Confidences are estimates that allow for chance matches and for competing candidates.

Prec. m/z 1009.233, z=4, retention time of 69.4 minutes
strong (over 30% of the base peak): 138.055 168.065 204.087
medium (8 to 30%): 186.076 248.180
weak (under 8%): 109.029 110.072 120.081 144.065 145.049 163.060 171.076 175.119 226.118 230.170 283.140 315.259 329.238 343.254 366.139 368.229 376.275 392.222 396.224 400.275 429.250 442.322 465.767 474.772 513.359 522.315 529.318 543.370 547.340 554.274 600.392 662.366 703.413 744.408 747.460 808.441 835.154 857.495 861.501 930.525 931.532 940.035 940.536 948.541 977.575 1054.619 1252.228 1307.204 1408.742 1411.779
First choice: unknown
Precursor neutral mass: 4032.903 Da

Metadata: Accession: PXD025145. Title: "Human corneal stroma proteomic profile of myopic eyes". Source organism: Homo sapiens. Recorded for this sample: run type: fraction series; material: corneal stroma tissue (surgical lenticule); clinical group: myopia; tmt channels: low myopia (3 pools) and high myopia (3 pools); fraction: fraction 14. Peptides were produced with trypsin as the protease. Acquisition: HCD on Q Exactive.